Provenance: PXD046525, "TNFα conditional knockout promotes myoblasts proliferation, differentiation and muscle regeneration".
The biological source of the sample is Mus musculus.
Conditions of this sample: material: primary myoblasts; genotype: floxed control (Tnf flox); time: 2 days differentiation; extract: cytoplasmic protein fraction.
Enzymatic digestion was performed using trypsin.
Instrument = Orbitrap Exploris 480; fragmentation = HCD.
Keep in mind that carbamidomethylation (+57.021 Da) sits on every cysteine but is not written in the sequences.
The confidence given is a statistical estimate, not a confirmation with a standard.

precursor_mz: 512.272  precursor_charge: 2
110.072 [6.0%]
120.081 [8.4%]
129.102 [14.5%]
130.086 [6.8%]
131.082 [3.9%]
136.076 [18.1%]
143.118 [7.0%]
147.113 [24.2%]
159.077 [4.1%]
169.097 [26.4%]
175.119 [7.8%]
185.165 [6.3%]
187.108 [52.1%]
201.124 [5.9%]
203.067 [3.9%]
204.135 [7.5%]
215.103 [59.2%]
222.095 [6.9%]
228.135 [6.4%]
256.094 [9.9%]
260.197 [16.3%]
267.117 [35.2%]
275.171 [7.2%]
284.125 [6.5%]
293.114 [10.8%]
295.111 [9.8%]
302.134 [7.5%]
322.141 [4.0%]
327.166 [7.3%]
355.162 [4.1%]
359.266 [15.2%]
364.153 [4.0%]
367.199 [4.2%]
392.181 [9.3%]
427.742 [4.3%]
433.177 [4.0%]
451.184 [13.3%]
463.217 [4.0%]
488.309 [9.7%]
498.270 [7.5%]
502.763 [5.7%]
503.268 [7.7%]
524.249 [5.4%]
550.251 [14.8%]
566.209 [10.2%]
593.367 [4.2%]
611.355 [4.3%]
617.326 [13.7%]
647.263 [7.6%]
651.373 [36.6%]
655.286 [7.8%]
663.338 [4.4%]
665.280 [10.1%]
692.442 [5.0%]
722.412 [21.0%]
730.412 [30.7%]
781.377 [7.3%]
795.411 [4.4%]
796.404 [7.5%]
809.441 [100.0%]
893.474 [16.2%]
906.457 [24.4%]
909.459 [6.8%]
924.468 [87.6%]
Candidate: VDSAYEVIK
Estimated probability: 99%
Chemical formula: C46H74N10O16; Calculated monoisotopic mass: 1022.5284 Da; Share of listed intensity explained: 64%; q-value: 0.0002; Specificity: one end was not made by the enzyme; Order not fixed by the main ion series: none
Explained peaks:
mz,ion
147.113,y1
260.197,y2
359.266,y3
488.309,y4
651.373,y5
722.412,y6
809.441,y7
924.468,y8
215.103,b2
302.134,b3
665.280,b6
129.102,y1-H2O
130.086,y1-NH3
906.457,y8-H2O
284.125,b3-H2O
355.162,b4-H2O
647.263,b6-H2O
187.108,a2
503.268,precursor-H2O 2+
131.082,internal SA-CO
159.077,internal SA
203.067,internal DS
293.114,internal YE
322.141,internal SAY
364.153,internal AYE
392.181,internal YEV
451.184,internal SAYE
463.217,internal AYEV
136.076,immonium Y